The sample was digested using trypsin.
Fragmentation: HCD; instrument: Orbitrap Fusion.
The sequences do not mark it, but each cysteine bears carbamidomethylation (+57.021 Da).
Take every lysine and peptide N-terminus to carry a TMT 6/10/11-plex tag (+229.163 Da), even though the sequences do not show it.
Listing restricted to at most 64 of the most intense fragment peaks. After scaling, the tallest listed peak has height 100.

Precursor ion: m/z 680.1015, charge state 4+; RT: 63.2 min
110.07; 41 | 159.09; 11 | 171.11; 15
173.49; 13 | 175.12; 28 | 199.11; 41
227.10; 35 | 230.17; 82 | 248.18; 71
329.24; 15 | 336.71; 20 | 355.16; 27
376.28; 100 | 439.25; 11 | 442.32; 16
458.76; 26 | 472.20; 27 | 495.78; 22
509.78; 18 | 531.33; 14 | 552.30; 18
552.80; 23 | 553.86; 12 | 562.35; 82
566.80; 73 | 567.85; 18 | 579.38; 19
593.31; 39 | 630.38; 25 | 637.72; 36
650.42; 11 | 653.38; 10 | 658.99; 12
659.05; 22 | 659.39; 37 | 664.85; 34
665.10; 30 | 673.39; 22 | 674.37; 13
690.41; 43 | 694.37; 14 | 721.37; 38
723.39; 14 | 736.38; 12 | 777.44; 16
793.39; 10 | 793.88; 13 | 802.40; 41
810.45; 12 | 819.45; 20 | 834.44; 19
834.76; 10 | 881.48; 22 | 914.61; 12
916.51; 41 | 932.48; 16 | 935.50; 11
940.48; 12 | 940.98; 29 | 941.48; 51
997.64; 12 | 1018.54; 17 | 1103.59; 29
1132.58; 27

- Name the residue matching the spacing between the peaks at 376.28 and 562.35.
  Observed 186.07, residue mass 186.08, matched to tryptophan (W).

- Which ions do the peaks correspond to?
  * 376.28 = y1 +K
* 562.35 = y2 +W
* 690.41 = y3 +Q
* 819.45 = y4 +E
* 916.51 = y5 +P
* 458.76 = y5^2
* 329.24 = b1 +V
* 442.32 = b2 +L
* 579.38 = b3 +H
* 650.42 = b4 +A
* 810.45 = b5 +C
* 881.48 = b6 +A
* 1018.54 = b7 +H
* 509.78 = b7^2
* 1132.58 = b8 +N
* 566.80 = b8^2
* 802.40 = b13^2
* 673.39 = y3-NH3
* 793.39 = b13-H2O^2
* 793.88 = b13-NH3^2
* 171.11 = internal PT-CO
* 199.11 = internal PT
* 227.10 = internal PE
* 355.16 = internal PEQ
* 472.20 = internal PTGTD
* 110.07 = Imm-H
* 159.09 = Imm-W
* 230.17 = intact tag

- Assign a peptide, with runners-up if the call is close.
  #1 VLHACAHNPTGTDPTPEQWK: firm

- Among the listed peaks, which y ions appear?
  y1, y2, y3, y4 and y5.

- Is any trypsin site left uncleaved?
  Missed cleavages: none.

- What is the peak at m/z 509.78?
  m/z 509.78 is assigned as b7^2, that is, the first 7 residues (VLHACAH), charge 2+.